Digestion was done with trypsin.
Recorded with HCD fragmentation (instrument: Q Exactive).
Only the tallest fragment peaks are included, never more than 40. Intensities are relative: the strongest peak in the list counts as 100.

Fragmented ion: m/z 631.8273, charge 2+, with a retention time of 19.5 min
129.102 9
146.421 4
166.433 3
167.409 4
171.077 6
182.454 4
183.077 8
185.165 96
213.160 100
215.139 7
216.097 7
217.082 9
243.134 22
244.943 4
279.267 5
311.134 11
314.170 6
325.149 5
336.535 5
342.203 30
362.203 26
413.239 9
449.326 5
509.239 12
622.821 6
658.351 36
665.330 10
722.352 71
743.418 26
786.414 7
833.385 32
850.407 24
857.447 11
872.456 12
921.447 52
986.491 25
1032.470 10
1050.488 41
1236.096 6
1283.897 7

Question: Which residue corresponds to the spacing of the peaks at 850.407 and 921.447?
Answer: It works out to 71.040, which fits alanine (A) (residue mass 71.037).

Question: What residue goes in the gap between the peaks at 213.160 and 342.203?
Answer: The residue mass of glutamate (E) is 129.043, which matches the gap of 129.043.

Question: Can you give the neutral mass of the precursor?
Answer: Neutral mass = 2 × (m/z − 1.00728) = 1261.640 Da.

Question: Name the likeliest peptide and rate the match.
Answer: VLEAQGGVM(ox)TNK
P(correct): 0.99
Lower-ranked matches: none in contention

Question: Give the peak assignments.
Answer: y3 +TNK = 362.203, y4 +M(ox) = 509.239, y6 +GV = 665.330, y7 +G = 722.352, y8 +Q = 850.407, y9 +A = 921.447, y10 +E = 1050.488, b2 +VL = 213.160, b3 +E = 342.203, b4 +A = 413.239, y1-H2O = 129.102, y7-CH4SO = 658.351, y8-CH4SO = 786.414, y8-NH3 = 833.385, y9-CH4SO = 857.447, y10-CH4SO = 986.491, y10-H2O = 1032.470, a2 = 185.165, prec-H2O^2 = 622.821, int(LE-CO) = 215.139, int(TN) = 216.097, int(LE) = 243.134, int(LEA) = 314.170

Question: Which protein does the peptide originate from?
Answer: Serine hydroxymethyltransferase (glyA, A0A2K8UBH2), residues 43 to 54.

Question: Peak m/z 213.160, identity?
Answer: At m/z 213.160: b2, corresponding to the first 2 residues (VL), charge 1+.

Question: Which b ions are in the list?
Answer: b2, b3 and b4.